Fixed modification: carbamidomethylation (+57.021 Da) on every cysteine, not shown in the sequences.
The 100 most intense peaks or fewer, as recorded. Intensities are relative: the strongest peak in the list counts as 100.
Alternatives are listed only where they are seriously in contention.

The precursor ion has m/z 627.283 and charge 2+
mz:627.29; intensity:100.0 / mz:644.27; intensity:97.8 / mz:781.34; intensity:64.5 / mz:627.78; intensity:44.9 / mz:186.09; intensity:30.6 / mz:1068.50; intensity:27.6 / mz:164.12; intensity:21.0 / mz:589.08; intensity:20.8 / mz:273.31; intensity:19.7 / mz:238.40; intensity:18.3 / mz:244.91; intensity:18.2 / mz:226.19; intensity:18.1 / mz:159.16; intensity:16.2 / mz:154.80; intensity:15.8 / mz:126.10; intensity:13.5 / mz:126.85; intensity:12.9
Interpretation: GQSSLHYSCSK
Reliability: 0.90
Other candidates: n/a
PTMs: only the fixed ones
Chemical formula: C51H80N16O19S
Calculated mass: 1252.5506 Da
Backbone bonds with an ion: 3 of 10
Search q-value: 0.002
Source protein: 26S proteasome non-ATPase regulatory subunit 10-like (LOC113491982, A0A7E5V9R7)
Species: Trichoplusia ni
Precursor neutral mass: 1252.551 Da
Fragment ions: 186.09 (b2), 627.29 (p^2), 627.78 (p^2 13C), 644.27 (y5), 781.34 (y6)

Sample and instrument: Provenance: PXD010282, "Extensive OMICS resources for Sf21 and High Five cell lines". The study covers Spodoptera frugiperda and Trichoplusia ni. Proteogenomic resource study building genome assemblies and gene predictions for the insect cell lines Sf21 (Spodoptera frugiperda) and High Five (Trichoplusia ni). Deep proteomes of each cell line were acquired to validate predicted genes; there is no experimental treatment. Experimental condition: strain: High Five; material: cells; extract: tryptic peptides, high pH reversed-phase prefractionated; method: MaxQuant Andromeda peak list, HCD FTMS. The digest was prepared with trypsin. Peaks come from MaxQuant's processed lists, in which most multiply charged fragments are given as 1+.